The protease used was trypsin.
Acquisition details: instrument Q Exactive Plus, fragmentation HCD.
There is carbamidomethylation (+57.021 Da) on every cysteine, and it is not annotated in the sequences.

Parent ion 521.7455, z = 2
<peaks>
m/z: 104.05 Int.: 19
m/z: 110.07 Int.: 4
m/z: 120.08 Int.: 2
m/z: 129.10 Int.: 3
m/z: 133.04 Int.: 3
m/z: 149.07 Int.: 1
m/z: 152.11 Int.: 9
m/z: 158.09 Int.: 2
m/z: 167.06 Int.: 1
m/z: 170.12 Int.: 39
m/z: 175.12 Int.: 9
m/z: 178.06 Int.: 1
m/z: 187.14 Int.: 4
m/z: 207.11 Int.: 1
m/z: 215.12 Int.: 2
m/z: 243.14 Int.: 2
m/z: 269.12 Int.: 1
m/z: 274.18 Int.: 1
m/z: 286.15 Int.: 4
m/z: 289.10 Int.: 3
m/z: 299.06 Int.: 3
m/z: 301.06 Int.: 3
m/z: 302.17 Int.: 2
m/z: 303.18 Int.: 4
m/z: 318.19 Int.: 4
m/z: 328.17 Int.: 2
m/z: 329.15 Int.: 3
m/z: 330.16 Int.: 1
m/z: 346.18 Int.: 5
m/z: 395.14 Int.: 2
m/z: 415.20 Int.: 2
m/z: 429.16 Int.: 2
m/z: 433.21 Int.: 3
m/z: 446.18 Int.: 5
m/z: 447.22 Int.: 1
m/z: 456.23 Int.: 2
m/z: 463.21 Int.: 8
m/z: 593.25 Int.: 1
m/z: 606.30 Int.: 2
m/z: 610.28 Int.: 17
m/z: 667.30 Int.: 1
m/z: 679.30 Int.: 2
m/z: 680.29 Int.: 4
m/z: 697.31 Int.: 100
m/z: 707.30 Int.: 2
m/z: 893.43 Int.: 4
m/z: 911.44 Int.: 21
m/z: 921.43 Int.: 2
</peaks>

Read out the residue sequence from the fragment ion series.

Since the precursor at m/z 521.7455 has charge 2+, its neutral mass is 1041.476 Da.

y series from the C-terminal end, starting value H2O + H+ (19.018):
y1 175.12: +156.10 = R
y2 303.18: +128.06 = Q
y3 463.21: +160.03 = C(+57.02)
y4 610.28: +147.07 = F
y5 697.31: +87.03 = S
y(n) 911.44: +214.13 = possibly L/I + T
How far from the last y ion to MH+? 131.04 = M

From a start of one proton (1.007), the b ions read from the N-terminal end:
b(n) 346.18: +345.17 = a gap, left open
b(n) 433.21: +87.03 = S

Result: M[214.13]SFCQR, incomplete where a mass is shown.

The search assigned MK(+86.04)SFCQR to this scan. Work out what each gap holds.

214.13 Da is K(+86.04), whose residues add up to 214.132.
Whole peptide: calculated 1041.474 Da, measured 1041.476.

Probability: 90%
Ions assigned:
m/z 104.05: Imm-M
m/z 120.08: Imm-F
m/z 133.04: Imm-C(cam)
m/z 158.09: y(1)-NH3
m/z 175.12: y(1)
m/z 274.18: K(+86.04)S-CO internal
m/z 286.15: y(2)-NH3
m/z 289.10: CQ internal
m/z 302.17: K(+86.04)S internal
m/z 303.18: y(2)
m/z 318.19: a(2)
m/z 328.17: b(2)-H2O
m/z 329.15: b(2)-NH3
m/z 346.18: b(2)
m/z 395.14: SFC internal
m/z 415.20: b(3)-H2O
m/z 433.21: b(3)
m/z 446.18: y(3)-NH3
m/z 447.22: y(6)-H2O^2
m/z 456.23: y(6)^2
m/z 463.21: y(3)
m/z 593.25: y(4)-NH3
m/z 610.28: y(4)
m/z 679.30: y(5)-H2O
m/z 680.29: y(5)-NH3
m/z 697.31: y(5)
m/z 893.43: y(6)-H2O
m/z 911.44: y(6)